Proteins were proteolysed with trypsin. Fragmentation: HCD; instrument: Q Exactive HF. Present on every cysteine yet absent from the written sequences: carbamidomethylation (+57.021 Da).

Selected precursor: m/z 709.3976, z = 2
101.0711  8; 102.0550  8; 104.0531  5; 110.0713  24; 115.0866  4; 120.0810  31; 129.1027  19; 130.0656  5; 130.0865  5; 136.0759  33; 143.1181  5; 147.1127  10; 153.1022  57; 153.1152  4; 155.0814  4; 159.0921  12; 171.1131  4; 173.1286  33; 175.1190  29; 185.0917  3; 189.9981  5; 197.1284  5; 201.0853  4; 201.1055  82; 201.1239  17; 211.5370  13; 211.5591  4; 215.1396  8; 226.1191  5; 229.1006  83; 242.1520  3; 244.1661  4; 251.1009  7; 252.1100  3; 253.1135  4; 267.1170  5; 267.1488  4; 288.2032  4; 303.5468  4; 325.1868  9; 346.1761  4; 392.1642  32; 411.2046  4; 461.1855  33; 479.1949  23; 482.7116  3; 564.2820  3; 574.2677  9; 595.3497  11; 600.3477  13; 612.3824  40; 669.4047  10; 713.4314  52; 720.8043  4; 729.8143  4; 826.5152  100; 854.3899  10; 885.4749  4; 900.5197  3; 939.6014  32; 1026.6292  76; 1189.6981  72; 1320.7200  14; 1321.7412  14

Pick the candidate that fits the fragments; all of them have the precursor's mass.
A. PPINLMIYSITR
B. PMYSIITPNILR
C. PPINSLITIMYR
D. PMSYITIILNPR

Best fit: B

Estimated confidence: 99%
Assigned peaks: y7 826.5152, b2 229.1006, a2 201.1055, y9 1026.6292, y10 1189.6981, y6 713.4314, y5 612.3824, imm. Y 136.0759, SI-CO internal 173.1286, b4-H2O 461.1855, y8 939.6014, b3 392.1642, y1 175.1190, b4 479.1949, SI internal 201.1239, y10++ 595.3497, b5-H2O 574.2677, PNI internal 325.1868, IT internal 215.1396, YS internal 251.1009, imm. M 104.0531, IT-H2O internal 197.1284, y2 288.2032